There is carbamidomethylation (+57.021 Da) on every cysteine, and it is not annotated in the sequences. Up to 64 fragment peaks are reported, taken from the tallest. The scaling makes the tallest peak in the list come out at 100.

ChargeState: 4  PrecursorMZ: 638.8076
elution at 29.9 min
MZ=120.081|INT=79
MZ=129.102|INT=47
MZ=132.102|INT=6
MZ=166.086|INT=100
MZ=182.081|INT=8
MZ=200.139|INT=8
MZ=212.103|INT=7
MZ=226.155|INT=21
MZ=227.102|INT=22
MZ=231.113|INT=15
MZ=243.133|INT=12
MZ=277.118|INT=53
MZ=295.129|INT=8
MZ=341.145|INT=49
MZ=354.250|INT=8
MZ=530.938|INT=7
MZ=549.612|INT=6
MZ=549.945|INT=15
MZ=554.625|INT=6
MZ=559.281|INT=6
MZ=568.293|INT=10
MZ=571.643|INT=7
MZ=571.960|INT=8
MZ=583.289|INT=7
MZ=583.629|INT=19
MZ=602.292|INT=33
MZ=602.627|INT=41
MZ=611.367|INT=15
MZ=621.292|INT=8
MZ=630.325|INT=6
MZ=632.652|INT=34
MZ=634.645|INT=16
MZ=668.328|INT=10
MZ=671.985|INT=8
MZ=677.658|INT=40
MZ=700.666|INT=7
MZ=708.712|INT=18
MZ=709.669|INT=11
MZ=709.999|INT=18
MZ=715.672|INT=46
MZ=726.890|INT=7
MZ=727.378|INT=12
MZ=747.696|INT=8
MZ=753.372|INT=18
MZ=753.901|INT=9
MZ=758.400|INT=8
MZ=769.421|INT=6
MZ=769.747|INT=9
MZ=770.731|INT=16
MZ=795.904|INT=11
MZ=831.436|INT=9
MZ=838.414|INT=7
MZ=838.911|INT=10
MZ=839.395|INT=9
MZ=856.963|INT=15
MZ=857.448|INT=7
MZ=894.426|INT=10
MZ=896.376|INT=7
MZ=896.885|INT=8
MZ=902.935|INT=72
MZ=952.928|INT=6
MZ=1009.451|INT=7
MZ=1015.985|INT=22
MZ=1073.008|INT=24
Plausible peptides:
* KPKPPQETEKGHSACEPENLEF: strong
Modified residues: only the fixed ones
Molecular formula: C110H170N30O38S
Bond coverage: 10 of 21
Organism: Homo sapiens
Neutral mass: 2551.201 Da
Order not shown by the fragments: K1-P2, P4-A14
Peak identities:
120.08 → F immonium
166.09 → y(1)
226.16 → b(2)
227.10 → internal EP
243.13 → internal LE
277.12 → y(2)-H2O
295.13 → y(2)
341.15 → internal PEN
354.25 → b(3)
559.28 → b(15) 3+
602.29 → b(16) 3+
602.63 → b(16) 3+ 13C
634.65 → b(17) 3+
677.66 → b(18) 3+
715.67 → b(19) 3+
753.37 → b(20) 3+
758.40 → b(14) 2+
838.41 → b(15) 2+
838.91 → b(15) 2+ 13C
894.43 → b(16)-NH3 2+
902.94 → b(16) 2+
1015.99 → b(18) 2+
1073.01 → b(19) 2+

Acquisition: Taxon: Homo sapiens. Conditions of this sample: strain: HEK 293T; extract: chymotrypsin digest. Enzyme: chymotrypsin. The instrument in this experiment was Q Exactive; ions were fragmented by HCD.